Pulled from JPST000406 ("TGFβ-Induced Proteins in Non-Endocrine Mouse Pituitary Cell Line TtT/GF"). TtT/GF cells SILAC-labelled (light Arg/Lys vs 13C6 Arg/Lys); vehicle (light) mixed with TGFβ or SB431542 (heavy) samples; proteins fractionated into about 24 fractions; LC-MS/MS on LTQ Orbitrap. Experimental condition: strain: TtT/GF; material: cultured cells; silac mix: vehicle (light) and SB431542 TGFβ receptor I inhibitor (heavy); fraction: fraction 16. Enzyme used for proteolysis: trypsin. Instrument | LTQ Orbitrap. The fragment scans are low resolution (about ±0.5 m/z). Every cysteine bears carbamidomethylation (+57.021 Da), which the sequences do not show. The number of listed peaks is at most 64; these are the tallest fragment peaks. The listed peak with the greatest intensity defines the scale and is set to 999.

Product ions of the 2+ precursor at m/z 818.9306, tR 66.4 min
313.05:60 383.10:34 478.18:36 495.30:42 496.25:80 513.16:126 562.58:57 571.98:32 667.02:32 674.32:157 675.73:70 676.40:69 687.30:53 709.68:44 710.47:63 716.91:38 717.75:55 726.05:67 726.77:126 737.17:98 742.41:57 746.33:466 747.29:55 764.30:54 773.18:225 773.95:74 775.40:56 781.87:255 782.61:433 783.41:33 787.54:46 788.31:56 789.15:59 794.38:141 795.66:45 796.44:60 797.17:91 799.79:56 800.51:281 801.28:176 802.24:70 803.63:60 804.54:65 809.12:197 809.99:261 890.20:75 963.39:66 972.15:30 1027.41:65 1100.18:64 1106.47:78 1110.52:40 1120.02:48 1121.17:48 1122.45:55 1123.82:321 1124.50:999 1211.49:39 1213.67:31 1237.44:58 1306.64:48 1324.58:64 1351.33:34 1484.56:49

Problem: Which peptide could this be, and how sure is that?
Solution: ALTNLPHTDFTLCK[+6.0201], 99%

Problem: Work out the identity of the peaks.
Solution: 313.05 -> y2+, 674.32 -> y5+, 1027.41 -> y8+, 1124.50 -> y9+, 676.40 -> y11++, 726.77 -> y12++, 513.16 -> b5+, 747.29 -> b7+, 963.39 -> b9+, 1110.52 -> b10+, 1211.49 -> b11+, 1324.58 -> b12+, 1484.56 -> b13+, 1106.47 -> y9-H2O+, 383.10 -> b4-NH3+, 495.30 -> b5-H2O+, 496.25 -> b5-NH3+, 1306.64 -> b12-H2O+, 809.99 -> precursor-H2O++